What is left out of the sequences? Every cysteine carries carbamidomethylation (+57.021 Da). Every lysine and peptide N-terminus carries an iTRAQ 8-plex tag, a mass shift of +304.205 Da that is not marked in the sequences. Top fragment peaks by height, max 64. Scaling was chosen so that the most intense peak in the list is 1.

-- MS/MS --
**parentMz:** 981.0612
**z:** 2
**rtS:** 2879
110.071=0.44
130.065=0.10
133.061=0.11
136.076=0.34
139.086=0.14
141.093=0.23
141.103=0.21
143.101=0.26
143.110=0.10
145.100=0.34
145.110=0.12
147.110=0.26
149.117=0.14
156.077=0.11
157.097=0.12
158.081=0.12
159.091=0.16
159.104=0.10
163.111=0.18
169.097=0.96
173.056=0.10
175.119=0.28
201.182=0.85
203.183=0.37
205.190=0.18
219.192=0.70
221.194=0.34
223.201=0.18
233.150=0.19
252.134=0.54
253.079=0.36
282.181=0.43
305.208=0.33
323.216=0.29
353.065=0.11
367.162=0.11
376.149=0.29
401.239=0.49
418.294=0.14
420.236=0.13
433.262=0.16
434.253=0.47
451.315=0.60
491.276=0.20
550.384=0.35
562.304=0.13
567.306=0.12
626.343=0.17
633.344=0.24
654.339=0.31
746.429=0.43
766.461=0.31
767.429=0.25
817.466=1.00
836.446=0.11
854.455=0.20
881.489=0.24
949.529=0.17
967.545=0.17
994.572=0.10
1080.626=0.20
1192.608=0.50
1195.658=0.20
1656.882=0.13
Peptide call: EGYLSLLN[+0.9840]TDVK (high, 99%)
PTMs: deamidation on N8 | Elemental formula: C74[13C]14H145N19[15N]2O28 | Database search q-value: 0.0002 | Protein: Xylose isomerase (C7M84_007987, A0A3R7PJ76) | Species: Penaeus vannamei | Order not shown by the fragments: T9-D10
Fragment assignments: imm(Y) = 136.076, b1 = 434.253, y1 = 451.315, b2 = 491.276, y2 = 550.384, a3 = 626.343, b3 = 654.339, y4 = 766.461, b4 = 767.429, b5-H2O = 836.446, b5 = 854.455, y5 = 881.489, b6-H2O = 949.529, b6 = 967.545, y6 = 994.572, b7 = 1080.626, b8 = 1195.658

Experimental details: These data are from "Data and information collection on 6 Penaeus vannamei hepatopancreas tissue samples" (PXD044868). The material is from Penaeus vannamei. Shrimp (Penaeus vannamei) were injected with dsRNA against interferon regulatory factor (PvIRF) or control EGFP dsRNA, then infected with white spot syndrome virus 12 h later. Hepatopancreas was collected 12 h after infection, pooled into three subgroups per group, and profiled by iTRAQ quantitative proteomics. Sample conditions: material: hepatopancreas; treatment: white spot syndrome virus infection; time: 12 h post infection. Proteolysis was carried out with trypsin. Source instrument: Q Exactive HF.